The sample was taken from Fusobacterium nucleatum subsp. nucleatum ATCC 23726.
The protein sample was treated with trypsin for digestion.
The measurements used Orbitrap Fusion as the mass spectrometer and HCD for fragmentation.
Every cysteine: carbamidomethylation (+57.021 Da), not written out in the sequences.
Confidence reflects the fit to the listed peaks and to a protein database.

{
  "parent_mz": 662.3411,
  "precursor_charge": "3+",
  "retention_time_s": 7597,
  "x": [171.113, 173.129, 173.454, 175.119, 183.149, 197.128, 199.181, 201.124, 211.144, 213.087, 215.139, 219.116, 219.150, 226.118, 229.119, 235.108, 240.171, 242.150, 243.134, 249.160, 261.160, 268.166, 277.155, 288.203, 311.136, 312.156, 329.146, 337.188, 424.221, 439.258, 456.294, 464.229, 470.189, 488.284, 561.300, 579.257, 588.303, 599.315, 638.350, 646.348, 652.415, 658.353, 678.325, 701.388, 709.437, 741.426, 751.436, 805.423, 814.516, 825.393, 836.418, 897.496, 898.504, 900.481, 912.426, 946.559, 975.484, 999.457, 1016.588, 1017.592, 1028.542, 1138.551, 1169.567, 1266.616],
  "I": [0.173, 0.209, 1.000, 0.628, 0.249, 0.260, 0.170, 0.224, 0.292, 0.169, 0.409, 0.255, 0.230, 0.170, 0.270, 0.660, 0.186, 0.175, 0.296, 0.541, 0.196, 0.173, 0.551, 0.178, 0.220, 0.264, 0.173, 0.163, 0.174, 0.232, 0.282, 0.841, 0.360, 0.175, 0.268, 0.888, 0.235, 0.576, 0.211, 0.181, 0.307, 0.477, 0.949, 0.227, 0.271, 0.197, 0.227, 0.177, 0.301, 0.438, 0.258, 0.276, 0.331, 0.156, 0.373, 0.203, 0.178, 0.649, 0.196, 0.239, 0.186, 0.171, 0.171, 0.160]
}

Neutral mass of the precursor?
1984.001 Da, found by subtracting 1.00728 from the m/z and multiplying the difference by 3.

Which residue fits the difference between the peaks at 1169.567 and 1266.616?
Observed 97.049, residue mass 97.053, matched to proline (P).

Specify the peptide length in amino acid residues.
18 residues long.

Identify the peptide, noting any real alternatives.
1. YLVETIPGISSFVDMASR (firm)

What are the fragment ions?
678.325 = y_6 | 579.257 = y_5 | 464.229 = y_4 | 999.457 = y_9 | 175.119 = y_1 | 277.155 = b_2 | 249.160 = a_2 | 825.393 = y_7 | 912.426 = y_8 | 588.303 = b_5-H2O | 701.388 = b_6-H2O | 268.166 = int. IPG | 1169.567 = y_11 | 1266.616 = y_12

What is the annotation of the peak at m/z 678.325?
m/z 678.325 is y_6: the last 6 residues (VDMASR), charge 1+.

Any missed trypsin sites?
No site was missed.

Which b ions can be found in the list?
b2.

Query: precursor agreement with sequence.
The calculated m/z comes out at 662.3398, for an error of +2.0 ppm.